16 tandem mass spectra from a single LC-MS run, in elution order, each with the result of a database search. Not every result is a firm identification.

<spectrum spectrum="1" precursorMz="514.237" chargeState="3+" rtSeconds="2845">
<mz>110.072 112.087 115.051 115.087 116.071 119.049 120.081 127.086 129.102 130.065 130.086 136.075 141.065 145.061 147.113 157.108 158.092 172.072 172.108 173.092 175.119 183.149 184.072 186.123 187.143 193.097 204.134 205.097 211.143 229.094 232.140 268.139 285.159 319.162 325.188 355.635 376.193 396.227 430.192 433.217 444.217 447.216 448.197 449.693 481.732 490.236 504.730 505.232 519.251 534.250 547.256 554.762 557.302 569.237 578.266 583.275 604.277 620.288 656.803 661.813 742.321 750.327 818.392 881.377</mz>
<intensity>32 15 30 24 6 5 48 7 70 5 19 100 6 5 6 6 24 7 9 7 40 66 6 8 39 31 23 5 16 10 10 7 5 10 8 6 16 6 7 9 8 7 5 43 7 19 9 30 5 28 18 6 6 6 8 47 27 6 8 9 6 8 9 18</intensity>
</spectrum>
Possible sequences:
1. GGNFGGR(+14.02)GGYGGGGGGSR (85%)
2. anything else (15%)
PTMs: methylation on R7
Elemental formula: C62H93N25O22
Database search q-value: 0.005
Observed mass: 1539.689 Da
Explained peaks: 175.119 is y1+ | 376.193 is y4+ | 433.217 is y5+ | 490.236 is y6+ | 547.256 is y7+ | 604.277 is y8+ | 881.377 is y11+ | 554.762 is y13++ | 583.275 is y14++ | 656.803 is y15++ | 115.051 is b2+ | 229.094 is b3+ | 157.108 is y1-H2O+ | 158.092 is y1-NH3+ | 750.327 is y9-NH3+ | 172.072 is int(GGG) | 112.087 is Imm-R-NH3 | 120.081 is Imm-F | 136.075 is Imm-Y

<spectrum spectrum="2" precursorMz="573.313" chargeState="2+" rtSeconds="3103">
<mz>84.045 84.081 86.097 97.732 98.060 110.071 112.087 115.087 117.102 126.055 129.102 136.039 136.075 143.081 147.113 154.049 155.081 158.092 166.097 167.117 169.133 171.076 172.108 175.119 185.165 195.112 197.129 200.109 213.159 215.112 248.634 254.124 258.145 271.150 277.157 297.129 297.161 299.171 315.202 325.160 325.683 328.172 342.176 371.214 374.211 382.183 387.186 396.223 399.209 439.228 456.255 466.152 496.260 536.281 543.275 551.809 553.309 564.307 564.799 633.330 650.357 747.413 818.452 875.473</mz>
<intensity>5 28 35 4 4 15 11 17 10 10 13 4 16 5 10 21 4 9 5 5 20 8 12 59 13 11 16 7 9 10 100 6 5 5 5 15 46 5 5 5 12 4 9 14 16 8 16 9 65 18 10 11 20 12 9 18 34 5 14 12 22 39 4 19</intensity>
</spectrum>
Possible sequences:
1. (+57.02)-GRGAPPPPPSR (75%)
2. anything else (25%)
Observed mass: 1144.611 Da
Explained peaks: 175.119 is y1+ | 456.255 is y4+ | 553.309 is y5+ | 277.157 is y5++ | 650.357 is y6+ | 325.683 is y6++ | 747.413 is y7+ | 374.211 is y7++ | 818.452 is y8+ | 875.473 is y9+ | 271.150 is b2+ | 328.172 is b3+ | 399.209 is b4+ | 496.260 is b5+ | 248.634 is b5++ | 297.161 is b6++ | 158.092 is y1-NH3+ | 342.176 is y3-NH3+ | 439.228 is y4-NH3+ | 536.281 is y5-NH3+ | 633.330 is y6-NH3+ | 254.124 is b2-NH3+ | 382.183 is b4-NH3+ | 371.214 is a4+ | 564.307 is precursor-H2O++ | 564.799 is precursor-NH3++ | 167.117 is int(PP-CO) | 195.112 is int(PP) | 112.087 is Imm-R-NH3

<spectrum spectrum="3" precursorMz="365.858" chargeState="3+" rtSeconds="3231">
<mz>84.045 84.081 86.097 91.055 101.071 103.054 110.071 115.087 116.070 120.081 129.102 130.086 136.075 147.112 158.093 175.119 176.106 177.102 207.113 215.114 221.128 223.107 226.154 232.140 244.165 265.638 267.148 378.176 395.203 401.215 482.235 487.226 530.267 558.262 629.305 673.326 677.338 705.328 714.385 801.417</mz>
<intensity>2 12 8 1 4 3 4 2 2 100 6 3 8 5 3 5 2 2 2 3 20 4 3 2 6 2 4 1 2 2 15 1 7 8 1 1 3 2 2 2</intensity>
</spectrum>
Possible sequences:
1. FFSGDR(+14.02)GAPK (30%)
2. FFSGD(+14.02)RGAPK (5%)
3. anything else (65%)
Observed mass: 1094.552 Da
Explained peaks (top candidate): 147.112 is y1+ | 244.165 is y2+ | 714.385 is y7+ | 801.417 is y8+ | 401.215 is y8++ | 129.102 is y1-H2O+ | 130.086 is y1-NH3+ | 226.154 is y2-H2O+ | 267.148 is a2+ | 84.081 is Imm-K-NH3 | 120.081 is Imm-F

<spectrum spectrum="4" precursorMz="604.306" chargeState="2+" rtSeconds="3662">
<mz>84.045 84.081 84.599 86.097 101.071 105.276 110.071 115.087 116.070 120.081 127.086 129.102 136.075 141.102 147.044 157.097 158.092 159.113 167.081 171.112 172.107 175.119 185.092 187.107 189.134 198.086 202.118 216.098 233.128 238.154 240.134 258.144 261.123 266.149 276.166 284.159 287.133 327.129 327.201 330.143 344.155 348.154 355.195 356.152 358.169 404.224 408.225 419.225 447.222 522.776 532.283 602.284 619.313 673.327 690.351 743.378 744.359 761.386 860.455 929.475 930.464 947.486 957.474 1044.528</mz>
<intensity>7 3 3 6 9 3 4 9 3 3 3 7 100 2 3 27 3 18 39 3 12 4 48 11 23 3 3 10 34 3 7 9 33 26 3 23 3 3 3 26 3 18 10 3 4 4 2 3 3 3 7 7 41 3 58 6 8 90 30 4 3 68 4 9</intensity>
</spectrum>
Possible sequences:
1. YPSVAASQQSR(+14.02) (85%)
2. anything else (15%)
PTMs: methylation on R11
Elemental formula: C51H82N16O18
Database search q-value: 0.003
From protein: Paxillin (Pxn, A0A1D5RMM8)
Organism: Mus musculus
Observed mass: 1206.597 Da
Explained peaks: 189.134 is y1+ | 276.166 is y2+ | 404.224 is y3+ | 532.283 is y4+ | 619.313 is y5+ | 690.351 is y6+ | 761.386 is y7+ | 860.455 is y8+ | 947.486 is y9+ | 522.776 is y10++ | 261.123 is b2+ | 348.154 is b3+ | 447.222 is b4+ | 172.107 is y1-NH3+ | 602.284 is y5-NH3+ | 673.327 is y6-NH3+ | 743.378 is y7-H2O+ | 744.359 is y7-NH3+ | 929.475 is y9-H2O+ | 930.464 is y9-NH3+ | 330.143 is b3-H2O+ | 233.128 is a2+ | 419.225 is a4+ | 157.097 is int(PS-CO) | 159.113 is int(SV-CO) | 167.081 is int(PS-H2O) | 171.112 is int(VA) | 185.092 is int(PS) | 187.107 is int(SV) | 198.086 is int(SQ-H2O) | 216.098 is int(SQ) | 240.134 is int(SVA-H2O) | 258.144 is int(SVA) | 266.149 is int(PSV-H2O) | 284.159 is int(PSV) | 287.133 is int(ASQ) | 344.155 is int(SQQ) | 355.195 is int(PSVA) | 358.169 is int(AASQ) | 84.045 is Imm-Q-NH3 | 101.071 is Imm-Q | 136.075 is Imm-Y

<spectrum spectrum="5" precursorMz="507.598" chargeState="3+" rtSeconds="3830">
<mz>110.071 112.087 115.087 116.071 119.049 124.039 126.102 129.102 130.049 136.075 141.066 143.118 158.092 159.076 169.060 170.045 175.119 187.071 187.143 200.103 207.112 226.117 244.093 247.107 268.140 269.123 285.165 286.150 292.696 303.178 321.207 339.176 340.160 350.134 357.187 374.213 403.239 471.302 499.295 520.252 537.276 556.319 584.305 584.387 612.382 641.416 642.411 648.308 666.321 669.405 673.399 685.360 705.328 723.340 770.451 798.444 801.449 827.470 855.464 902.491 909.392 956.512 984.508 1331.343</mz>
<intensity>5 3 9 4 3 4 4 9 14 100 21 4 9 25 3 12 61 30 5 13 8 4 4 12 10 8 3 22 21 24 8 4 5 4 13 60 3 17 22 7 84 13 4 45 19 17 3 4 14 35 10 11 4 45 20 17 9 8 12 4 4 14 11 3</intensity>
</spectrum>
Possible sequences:
1. LTR(+14.02)GGLGEGEYAQR (85%)
2. anything else (15%)
PTMs: methylation on R3
Elemental formula: C64H105N21O22
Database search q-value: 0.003
From protein: Striated muscle-specific serine/threonine-protein kinase (Speg, Q62407)
Organism: Mus musculus
Observed mass: 1519.772 Da
Explained peaks: 175.119 is y1+ | 303.178 is y2+ | 374.213 is y3+ | 537.276 is y4+ | 666.321 is y5+ | 723.340 is y6+ | 909.392 is y8+ | 499.295 is b5+ | 612.382 is b6+ | 669.405 is b7+ | 798.444 is b8+ | 855.464 is b9+ | 984.508 is b10+ | 158.092 is y1-NH3+ | 285.165 is y2-H2O+ | 286.150 is y2-NH3+ | 357.187 is y3-NH3+ | 520.252 is y4-NH3+ | 648.308 is y5-H2O+ | 705.328 is y6-H2O+ | 187.143 is a2+ | 471.302 is a5+ | 584.387 is a6+ | 770.451 is a8+ | 827.470 is a9+ | 956.512 is a10+ | 159.076 is int(GE-CO) | 169.060 is int(GE-H2O) | 187.071 is int(GE) | 200.103 is int(AQ) | 244.093 is int(GEG) | 350.134 is int(GEY) | 112.087 is Imm-R-NH3 | 136.075 is Imm-Y

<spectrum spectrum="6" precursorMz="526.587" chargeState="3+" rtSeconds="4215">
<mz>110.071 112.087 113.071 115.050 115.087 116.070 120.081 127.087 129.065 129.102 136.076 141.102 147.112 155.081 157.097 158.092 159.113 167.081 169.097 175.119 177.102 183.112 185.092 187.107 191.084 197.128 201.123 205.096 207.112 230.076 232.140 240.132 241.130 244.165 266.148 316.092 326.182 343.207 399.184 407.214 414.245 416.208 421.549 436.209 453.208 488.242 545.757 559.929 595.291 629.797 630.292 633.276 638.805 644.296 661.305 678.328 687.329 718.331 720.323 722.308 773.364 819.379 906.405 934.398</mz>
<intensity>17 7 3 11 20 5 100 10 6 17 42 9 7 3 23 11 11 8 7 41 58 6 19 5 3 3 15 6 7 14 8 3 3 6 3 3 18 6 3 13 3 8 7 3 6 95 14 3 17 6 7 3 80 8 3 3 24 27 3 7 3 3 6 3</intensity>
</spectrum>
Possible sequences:
1. GFPSVDSR(+14.02)GSC(+57.02)APAR (70%)
2. GFPSVD(+14.02)SRGSC(+57.02)APAR (15%)
From protein: Heterogeneous nuclear ribonucleoprotein L (Hnrnpl, G5E924)
Organism: Mus musculus
Observed mass: 1576.739 Da
Explained peaks (top candidate): 175.119 is y1+ | 343.207 is y3+ | 414.245 is y4+ | 661.305 is y6+ | 718.331 is y7+ | 545.757 is y10++ | 595.291 is y11++ | 638.805 is y12++ | 687.329 is y13++ | 205.096 is b2+ | 488.242 is b5+ | 158.092 is y1-NH3+ | 326.182 is y3-NH3+ | 436.209 is y8-NH3++ | 629.797 is y12-H2O++ | 630.292 is y12-NH3++ | 678.328 is y13-H2O++ | 177.102 is a2+ | 141.102 is int(AP-CO) | 157.097 is int(PS-CO) | 159.113 is int(SV-CO) | 167.081 is int(PS-H2O) | 169.097 is int(AP) | 185.092 is int(PS) | 187.107 is int(SV) | 240.132 is int(APA) | 399.184 is int(PSVD) | 112.087 is Imm-R-NH3 | 120.081 is Imm-F

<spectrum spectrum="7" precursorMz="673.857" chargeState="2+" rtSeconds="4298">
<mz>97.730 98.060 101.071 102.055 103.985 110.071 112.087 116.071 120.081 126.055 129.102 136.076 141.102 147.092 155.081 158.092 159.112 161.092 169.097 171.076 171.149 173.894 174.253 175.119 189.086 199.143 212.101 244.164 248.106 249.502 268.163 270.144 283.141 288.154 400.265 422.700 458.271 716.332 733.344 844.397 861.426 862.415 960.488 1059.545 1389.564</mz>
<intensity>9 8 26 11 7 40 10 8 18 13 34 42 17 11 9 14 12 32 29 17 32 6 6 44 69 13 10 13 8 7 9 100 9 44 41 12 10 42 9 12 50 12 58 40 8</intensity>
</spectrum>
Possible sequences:
1. TSVVVQW(+31.99)DRPK (85%)
2. anything else (15%)
PTMs: dioxidation on W7
Elemental formula: C59H95N17O19
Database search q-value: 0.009
From protein: Myomesin 2 (Myom2, Q14BI5)
Organism: Mus musculus
Observed mass: 1345.699 Da
Explained peaks: 244.164 is y2+ | 400.265 is y3+ | 861.426 is y6+ | 960.488 is y7+ | 1059.545 is y8+ | 189.086 is b2+ | 288.154 is b3+ | 129.102 is y1-H2O+ | 716.332 is y5-NH3+ | 844.397 is y6-NH3+ | 422.700 is y6-NH3++ | 171.076 is b2-H2O+ | 270.144 is b3-H2O+ | 161.092 is a2+ | 171.149 is int(VV-CO) | 199.143 is int(VV) | 101.071 is Imm-Q | 112.087 is Imm-R-NH3

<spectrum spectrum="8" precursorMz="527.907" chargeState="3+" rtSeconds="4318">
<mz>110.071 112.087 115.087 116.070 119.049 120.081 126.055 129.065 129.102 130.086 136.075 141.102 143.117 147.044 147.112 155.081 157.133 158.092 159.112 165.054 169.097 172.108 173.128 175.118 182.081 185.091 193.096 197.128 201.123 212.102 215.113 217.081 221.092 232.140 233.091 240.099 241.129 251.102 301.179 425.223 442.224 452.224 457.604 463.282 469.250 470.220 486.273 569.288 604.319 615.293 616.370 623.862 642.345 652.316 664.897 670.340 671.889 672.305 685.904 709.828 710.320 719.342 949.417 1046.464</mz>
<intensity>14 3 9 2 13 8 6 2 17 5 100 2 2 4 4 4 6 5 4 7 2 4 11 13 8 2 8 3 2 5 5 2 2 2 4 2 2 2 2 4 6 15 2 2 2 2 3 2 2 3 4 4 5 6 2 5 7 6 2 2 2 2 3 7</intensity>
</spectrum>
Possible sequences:
1. YDSR(+14.02)PGGYGYGYGR (85%)
2. anything else (15%)
PTMs: methylation on R4
Elemental formula: C71H96N20O22
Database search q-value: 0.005
From protein: RNA-binding protein 3 (Rbm3, O89086)
Organism: Mus musculus
Observed mass: 1580.699 Da
Explained peaks: 175.118 is y1+ | 232.140 is y2+ | 452.224 is y4+ | 615.293 is y5+ | 672.305 is y6+ | 949.417 is y9+ | 1046.464 is y10+ | 652.316 is y12++ | 709.828 is y13++ | 158.092 is y1-NH3+ | 215.113 is y2-NH3+ | 251.102 is a2+ | 155.081 is int(PG) | 193.096 is int(GY-CO) | 212.102 is int(PGG) | 221.092 is int(GY) | 112.087 is Imm-R-NH3 | 136.075 is Imm-Y

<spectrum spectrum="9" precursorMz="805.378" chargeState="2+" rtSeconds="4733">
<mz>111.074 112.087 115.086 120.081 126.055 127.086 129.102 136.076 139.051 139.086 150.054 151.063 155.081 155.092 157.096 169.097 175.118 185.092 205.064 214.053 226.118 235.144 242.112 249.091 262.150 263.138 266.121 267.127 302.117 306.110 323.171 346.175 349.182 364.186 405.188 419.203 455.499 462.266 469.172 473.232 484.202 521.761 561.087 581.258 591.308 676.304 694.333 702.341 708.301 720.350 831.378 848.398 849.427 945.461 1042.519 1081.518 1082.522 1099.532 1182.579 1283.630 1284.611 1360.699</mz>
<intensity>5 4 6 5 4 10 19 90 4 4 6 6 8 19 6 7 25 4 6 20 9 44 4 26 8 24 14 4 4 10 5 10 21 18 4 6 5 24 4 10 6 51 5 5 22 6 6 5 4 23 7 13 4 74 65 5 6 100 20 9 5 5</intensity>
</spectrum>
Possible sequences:
1. VYTM(+15.99)GPPQEELSSR (75%)
2. anything else (25%)
Observed mass: 1608.741 Da
Explained peaks: 175.118 is y1+ | 262.150 is y2+ | 349.182 is y3+ | 462.266 is y4+ | 591.308 is y5+ | 720.350 is y6+ | 945.461 is y8+ | 473.232 is y8++ | 1042.519 is y9+ | 521.761 is y9++ | 1099.532 is y10+ | 263.138 is b2+ | 364.186 is b3+ | 702.341 is y6-H2O+ | 831.378 is y7-NH3+ | 1081.518 is y10-H2O+ | 1182.579 is y11-CH4SO+ | 346.175 is b3-H2O+ | 1284.611 is b12-CH4SO+ | 235.144 is a2+ | 127.086 is int(GP-CO) | 155.081 is int(GP) | 205.064 is int(M(+15.99)G) | 226.118 is int(PQ) | 249.091 is int(TM(+15.99)) | 302.117 is int(M(+15.99)GP) | 306.110 is int(TM(+15.99)G) | 323.171 is int(PPQ) | 469.172 is int(YTM(+15.99)G) | 484.202 is int(PQEE) | 581.258 is int(PPQEE) | 112.087 is Imm-R-NH3 | 136.076 is Imm-Y | 1082.522 is y10-H2O+ 13C

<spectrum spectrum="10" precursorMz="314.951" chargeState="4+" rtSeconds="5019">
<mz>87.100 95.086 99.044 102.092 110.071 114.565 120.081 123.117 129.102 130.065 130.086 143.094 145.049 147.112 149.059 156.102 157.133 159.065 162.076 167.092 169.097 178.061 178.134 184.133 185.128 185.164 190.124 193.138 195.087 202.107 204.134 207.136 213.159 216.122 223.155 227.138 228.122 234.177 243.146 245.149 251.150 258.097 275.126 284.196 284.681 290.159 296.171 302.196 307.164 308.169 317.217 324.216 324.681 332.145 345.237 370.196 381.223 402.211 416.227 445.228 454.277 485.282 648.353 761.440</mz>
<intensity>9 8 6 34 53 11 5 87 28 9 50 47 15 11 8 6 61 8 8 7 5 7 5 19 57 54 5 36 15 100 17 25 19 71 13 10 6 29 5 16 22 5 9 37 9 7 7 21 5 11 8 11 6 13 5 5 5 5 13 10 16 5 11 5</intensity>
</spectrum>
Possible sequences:
1. AIVIVLGHHLGK (99%)
PTMs: none
Elemental formula: C59H101N17O13
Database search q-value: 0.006
Observed mass: 1255.775 Da
Cleavage: one end was not made by the enzyme
Explained peaks: 147.112 is y1+ | 204.134 is y2+ | 317.217 is y3+ | 454.277 is y4+ | 296.171 is y5++ | 648.353 is y6+ | 324.681 is y6++ | 761.440 is y7+ | 381.223 is y7++ | 185.128 is b2+ | 284.196 is b3+ | 129.102 is y1-H2O+ | 130.086 is y1-NH3+ | 157.133 is a2+ | 308.169 is int(LGH) | 332.145 is int(GHH) | 445.228 is int(LGHH) | 110.071 is Imm-H

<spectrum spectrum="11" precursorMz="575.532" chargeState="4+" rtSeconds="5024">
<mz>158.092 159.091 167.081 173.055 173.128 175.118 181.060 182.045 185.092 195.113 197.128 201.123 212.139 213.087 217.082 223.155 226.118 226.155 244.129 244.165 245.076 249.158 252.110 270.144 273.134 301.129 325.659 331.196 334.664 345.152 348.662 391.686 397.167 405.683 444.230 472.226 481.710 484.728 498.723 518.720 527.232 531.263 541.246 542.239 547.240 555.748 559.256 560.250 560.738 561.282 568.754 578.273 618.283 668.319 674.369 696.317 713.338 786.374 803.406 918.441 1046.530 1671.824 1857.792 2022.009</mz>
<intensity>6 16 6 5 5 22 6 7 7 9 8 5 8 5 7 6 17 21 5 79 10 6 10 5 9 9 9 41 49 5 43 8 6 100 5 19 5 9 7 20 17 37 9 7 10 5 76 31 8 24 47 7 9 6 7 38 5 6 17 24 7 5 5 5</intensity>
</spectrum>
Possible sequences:
1. (+57.02)-RGGSGSHNWGTVKDELTESPK (65%)
2. anything else (35%)
Observed mass: 2298.099 Da
Explained peaks: 244.165 is y2+ | 331.196 is y3+ | 561.282 is y5+ | 674.369 is y6+ | 803.406 is y7+ | 918.441 is y8+ | 1046.530 is y9+ | 472.226 is b5+ | 559.256 is b6+ | 696.317 is b7+ | 348.662 is b7++ | 405.683 is b8++ | 498.723 is b9++ | 527.232 is b10++ | 226.155 is y2-H2O+ | 541.246 is b6-H2O+ | 397.167 is b8-NH3++ | 518.720 is b10-NH3++ | 568.754 is b11-H2O++ | 618.283 is b12-H2O++ | 444.230 is a5+ | 531.263 is a6+ | 668.319 is a7+ | 167.081 is int(SP-H2O) | 173.128 is int(TV-CO) | 185.092 is int(SP) | 201.123 is int(TV) | 217.082 is int(ES) | 244.129 is int(KD) | 245.076 is int(DE) | 252.110 is int(HN) | 273.134 is int(NW-CO) | 301.129 is int(NW) | 345.152 is int(WGT) | 159.091 is Imm-W

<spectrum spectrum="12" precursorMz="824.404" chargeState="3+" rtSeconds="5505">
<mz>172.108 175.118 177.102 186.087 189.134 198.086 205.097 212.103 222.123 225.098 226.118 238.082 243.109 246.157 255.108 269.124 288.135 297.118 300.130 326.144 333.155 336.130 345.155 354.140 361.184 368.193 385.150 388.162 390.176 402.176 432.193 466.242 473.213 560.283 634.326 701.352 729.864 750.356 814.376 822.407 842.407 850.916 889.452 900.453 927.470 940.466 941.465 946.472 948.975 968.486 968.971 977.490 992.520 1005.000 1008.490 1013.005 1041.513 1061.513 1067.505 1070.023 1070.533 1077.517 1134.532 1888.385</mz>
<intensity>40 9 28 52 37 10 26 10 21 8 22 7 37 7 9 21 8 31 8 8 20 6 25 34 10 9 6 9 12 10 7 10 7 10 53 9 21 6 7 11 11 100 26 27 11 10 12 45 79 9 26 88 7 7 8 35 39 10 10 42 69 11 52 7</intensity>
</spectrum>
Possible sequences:
1. FGQGGAGPVGGQGPR(+14.02)GMGPGTPAGYGR(+14.02) (85%)
2. anything else (15%)
PTMs: methylation on R15 and methylation on R27
Elemental formula: C106H163N35O32S
From protein: Splicing factor, proline- and glutamine-rich (Sfpq, Q8VIJ6)
Organism: Mus musculus
Observed mass: 2470.190 Da
Explained peaks: 189.134 is y1+ | 246.157 is y2+ | 466.242 is y4+ | 634.326 is y6+ | 368.193 is y7++ | 889.452 is y9+ | 946.472 is y10+ | 1077.517 is y11+ | 1134.532 is y12+ | 701.352 is y14++ | 729.864 is y15++ | 822.407 is y17++ | 850.916 is y18++ | 900.453 is y19++ | 948.975 is y20++ | 977.490 is y21++ | 1013.005 is y22++ | 1041.513 is y23++ | 1070.023 is y24++ | 205.097 is b2+ | 333.155 is b3+ | 390.176 is b4+ | 172.108 is y1-NH3+ | 842.407 is y18-NH3++ | 940.466 is y20-NH3++ | 968.486 is y21-H2O++ | 968.971 is y21-NH3++ | 1061.513 is y24-NH3++ | 177.102 is a2+ | 186.087 is int(GQ) | 212.103 is int(GPG) | 226.118 is int(AGP) | 243.109 is int(GQG) | 300.130 is int(GQGG) | 1070.533 is y24++ 13C

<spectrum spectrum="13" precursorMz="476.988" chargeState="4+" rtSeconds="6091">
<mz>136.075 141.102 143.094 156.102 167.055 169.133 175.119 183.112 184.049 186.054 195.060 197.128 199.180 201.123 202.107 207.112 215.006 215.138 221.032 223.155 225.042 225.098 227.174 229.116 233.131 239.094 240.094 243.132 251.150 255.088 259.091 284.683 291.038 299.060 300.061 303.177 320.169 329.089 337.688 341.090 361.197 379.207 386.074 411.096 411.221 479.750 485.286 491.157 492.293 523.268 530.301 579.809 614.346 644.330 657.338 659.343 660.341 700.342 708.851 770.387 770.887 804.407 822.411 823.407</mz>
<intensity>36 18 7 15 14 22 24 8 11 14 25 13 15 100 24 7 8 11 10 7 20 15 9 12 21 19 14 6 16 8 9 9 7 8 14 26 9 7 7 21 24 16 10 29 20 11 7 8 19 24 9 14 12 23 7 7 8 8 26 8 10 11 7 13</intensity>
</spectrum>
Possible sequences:
1. DIM(+15.99)IEELSHFSNR(+14.02)GAR (85%)
2. anything else (15%)
PTMs: oxidation on M3 and methylation on R13
Elemental formula: C80H129N25O27S
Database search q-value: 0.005
From protein: Myozenin-2 (Myoz2, Q9JJW5)
Organism: Mus musculus
Observed mass: 1903.923 Da
Explained peaks: 175.119 is y1+ | 303.177 is y3+ | 337.688 is y6++ | 411.221 is y7++ | 479.750 is y8++ | 320.169 is y8+++ | 523.268 is y9++ | 579.809 is y10++ | 644.330 is y11++ | 708.851 is y12++ | 229.116 is b2+ | 657.338 is y6-NH3+ | 804.407 is y7-NH3+ | 700.342 is y12-NH3++ | 201.123 is a2+

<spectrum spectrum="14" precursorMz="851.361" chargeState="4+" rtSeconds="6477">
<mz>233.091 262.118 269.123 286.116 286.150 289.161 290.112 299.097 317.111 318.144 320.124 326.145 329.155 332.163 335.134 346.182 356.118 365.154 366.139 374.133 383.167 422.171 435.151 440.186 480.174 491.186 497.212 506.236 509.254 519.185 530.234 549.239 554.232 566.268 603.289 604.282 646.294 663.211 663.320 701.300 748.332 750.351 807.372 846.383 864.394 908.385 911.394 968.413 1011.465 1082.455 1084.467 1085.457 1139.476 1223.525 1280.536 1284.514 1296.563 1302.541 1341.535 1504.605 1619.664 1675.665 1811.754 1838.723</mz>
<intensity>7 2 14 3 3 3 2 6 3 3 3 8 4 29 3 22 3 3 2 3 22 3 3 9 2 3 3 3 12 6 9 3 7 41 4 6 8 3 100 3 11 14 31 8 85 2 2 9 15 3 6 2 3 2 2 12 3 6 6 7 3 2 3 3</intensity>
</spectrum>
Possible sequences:
1. GGSDGYGSGR(+14.02)GFGDGYNGYGGGPGGGNFGGSPGYGGGR (80%)
2. anything else (20%)
Observed mass: 3401.415 Da
Explained peaks: 289.161 is y3+ | 346.182 is y4+ | 509.254 is y5+ | 566.268 is y6+ | 663.320 is y7+ | 332.163 is y7++ | 750.351 is y8+ | 807.372 is y9+ | 864.394 is y10+ | 1011.465 is y11+ | 506.236 is y11++ | 1296.563 is y15+ | 317.111 is b4+ | 374.133 is b5+ | 908.385 is b10+ | 1284.514 is b14+ | 1341.535 is b15+ | 1504.605 is b16+ | 1675.665 is b18+ | 1838.723 is b19+ | 1082.455 is b24++ | 1139.476 is b26++ | 329.155 is y4-NH3+ | 549.239 is y6-NH3+ | 646.294 is y7-NH3+ | 846.383 is y10-H2O+ | 299.097 is b4-H2O+ | 356.118 is b5-H2O+ | 519.185 is b6-H2O+ | 262.118 is int(NF) | 269.123 is int(GGGP) | 286.116 is int(GGGN) | 318.144 is int(PGY) | 320.124 is int(FGD) | 335.134 is int(GYN) | 383.167 is int(PGGGN) | 530.234 is int(PGGGNF)

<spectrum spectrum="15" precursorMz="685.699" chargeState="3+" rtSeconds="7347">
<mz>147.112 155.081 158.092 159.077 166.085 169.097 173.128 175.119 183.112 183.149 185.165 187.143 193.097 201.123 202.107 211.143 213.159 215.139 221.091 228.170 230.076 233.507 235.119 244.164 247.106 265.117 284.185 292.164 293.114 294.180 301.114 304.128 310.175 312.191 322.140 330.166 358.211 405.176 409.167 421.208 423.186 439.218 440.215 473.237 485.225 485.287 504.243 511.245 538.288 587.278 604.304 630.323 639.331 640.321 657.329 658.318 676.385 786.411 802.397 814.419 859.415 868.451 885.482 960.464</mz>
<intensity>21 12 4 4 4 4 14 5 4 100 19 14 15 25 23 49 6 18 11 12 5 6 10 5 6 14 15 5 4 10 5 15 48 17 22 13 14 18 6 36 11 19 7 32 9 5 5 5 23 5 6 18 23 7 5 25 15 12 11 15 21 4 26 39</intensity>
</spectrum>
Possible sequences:
1. VKPLFDGGAPITGYTVEYK (99%)
PTMs: none
Elemental formula: C97H147N21O28
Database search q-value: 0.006
From protein: Titin (Ttn, A2ASS6)
Organism: Mus musculus
Observed mass: 2054.075 Da
Cleavage: one end was not made by the enzyme
Explained peaks: 147.112 is y1+ | 310.175 is y2+ | 439.218 is y3+ | 538.288 is y4+ | 639.331 is y5+ | 802.397 is y6+ | 859.415 is y7+ | 960.464 is y8+ | 228.170 is b2+ | 885.482 is b9+ | 292.164 is y2-H2O+ | 421.208 is y3-H2O+ | 211.143 is b2-NH3+ | 284.185 is b5-H2O++ | 868.451 is b9-NH3+ | 230.076 is int(DGG) | 294.180 is int(PIT-H2O) | 301.114 is int(DGGA) | 304.128 is int(TGY-H2O) | 312.191 is int(PIT) | 322.140 is int(TGY) | 330.166 is int(TVE) | 358.211 is int(PLF) | 423.186 is int(TGYT) | 473.237 is int(PLFD) | 587.278 is int(PLFDGG)

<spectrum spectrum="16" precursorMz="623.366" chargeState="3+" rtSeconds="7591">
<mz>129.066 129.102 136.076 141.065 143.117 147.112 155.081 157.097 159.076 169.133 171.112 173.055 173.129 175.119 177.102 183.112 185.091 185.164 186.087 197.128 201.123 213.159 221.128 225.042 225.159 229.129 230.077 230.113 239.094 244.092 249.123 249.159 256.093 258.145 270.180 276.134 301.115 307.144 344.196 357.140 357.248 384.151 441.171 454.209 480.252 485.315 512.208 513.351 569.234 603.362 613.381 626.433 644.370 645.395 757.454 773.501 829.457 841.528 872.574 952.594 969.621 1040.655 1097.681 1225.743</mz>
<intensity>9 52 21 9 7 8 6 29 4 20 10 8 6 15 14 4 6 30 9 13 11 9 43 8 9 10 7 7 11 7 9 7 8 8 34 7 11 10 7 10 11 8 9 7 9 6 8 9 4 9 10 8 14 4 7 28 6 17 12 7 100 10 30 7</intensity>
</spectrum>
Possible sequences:
1. GVLVTGDGAGAPVFLRPLK at M+1 (99%)
PTMs: none
Elemental formula: C86H143N23O23
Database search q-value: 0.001
From protein: Striated muscle-specific serine/threonine-protein kinase (Speg, Q62407)
Organism: Mus musculus
Observed mass: 1867.076 Da (M+1 peak)
Explained peaks: 147.112 is y1+ | 357.248 is y3+ | 513.351 is y4+ | 626.433 is y5+ | 773.501 is y6+ | 872.574 is y7+ | 969.621 is y8+ | 485.315 is y8++ | 1040.655 is y9+ | 1097.681 is y10+ | 1225.743 is y12+ | 157.097 is b2+ | 270.180 is b3+ | 952.594 is y8-NH3+ | 129.102 is a2+ | 129.066 is int(GA) | 141.065 is int(TG-H2O) | 159.076 is int(TG) | 169.133 is int(PV-CO) | 173.055 is int(GD) | 173.129 is int(VT-CO) | 183.112 is int(VT-H2O) | 185.164 is int(VL-CO) | 186.087 is int(GAG) | 197.128 is int(PV) | 201.123 is int(VT) | 213.159 is int(VL) | 230.077 is int(GDG) | 244.092 is int(DGA) | 258.145 is int(VTG) | 301.115 is int(GDGA) | 344.196 is int(PVF) | 613.381 is int(PVFLR)

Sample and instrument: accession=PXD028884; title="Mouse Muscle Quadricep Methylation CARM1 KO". The specimen is from Mus musculus. The study asks how loss of the arginine methyltransferase CARM1 in skeletal muscle changes the protein arginine methylome. Quadriceps muscle from mice with a muscle-specific CARM1 knockout and from controls was digested, and methyl peptides were enriched by high pH strong cation exchange and by immunoaffinity purification for monomethyl, asymmetric dimethyl and symmetric dimethyl arginine. Recorded for this sample: material: quadriceps muscle; genotype: CARM1 muscle knockout; extract: monomethyl arginine immunoaffinity enrichment. The protease used was trypsin. Recorded with HCD fragmentation (instrument: Q Exactive HF).